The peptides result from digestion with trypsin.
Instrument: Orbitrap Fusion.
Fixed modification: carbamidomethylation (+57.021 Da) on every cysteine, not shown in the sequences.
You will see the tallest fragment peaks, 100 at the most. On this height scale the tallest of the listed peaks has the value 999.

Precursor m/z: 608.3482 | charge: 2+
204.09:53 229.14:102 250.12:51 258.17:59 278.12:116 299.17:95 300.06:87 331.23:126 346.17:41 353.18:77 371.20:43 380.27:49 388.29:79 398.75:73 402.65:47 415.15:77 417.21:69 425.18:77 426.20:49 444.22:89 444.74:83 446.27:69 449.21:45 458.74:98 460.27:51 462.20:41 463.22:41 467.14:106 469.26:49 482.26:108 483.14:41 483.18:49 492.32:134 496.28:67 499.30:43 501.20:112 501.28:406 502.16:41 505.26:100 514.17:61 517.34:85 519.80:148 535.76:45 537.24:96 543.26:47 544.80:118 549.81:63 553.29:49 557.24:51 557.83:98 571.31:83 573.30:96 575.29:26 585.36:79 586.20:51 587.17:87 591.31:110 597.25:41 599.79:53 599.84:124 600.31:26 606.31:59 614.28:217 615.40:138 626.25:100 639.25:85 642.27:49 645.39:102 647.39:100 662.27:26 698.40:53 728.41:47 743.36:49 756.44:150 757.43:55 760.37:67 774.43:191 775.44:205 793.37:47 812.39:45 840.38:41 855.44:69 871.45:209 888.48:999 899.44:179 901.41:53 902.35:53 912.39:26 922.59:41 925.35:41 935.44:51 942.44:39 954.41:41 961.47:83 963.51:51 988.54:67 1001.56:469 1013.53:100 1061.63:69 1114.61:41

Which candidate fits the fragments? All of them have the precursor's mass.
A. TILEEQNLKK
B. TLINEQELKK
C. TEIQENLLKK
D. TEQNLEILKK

The answer is B. Matched fragment ions of the b and y series: 6 for A, 10 for B, 2 for C and 2 for D.

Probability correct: 99%
Fragment assignments: 388.29 (y3); 444.74 (y7(2+)); 501.20 (int NEQE); 501.28 (y8(2+)); 517.34 (y4); 553.29 (b5-H2O); 557.83 (y9(2+)); 571.31 (b5); 599.84 (prec-NH3(2+)); 645.39 (y5); 756.44 (y6-H2O); 774.43 (y6); 871.45 (y7-NH3); 888.48 (y7); 1001.56 (y8)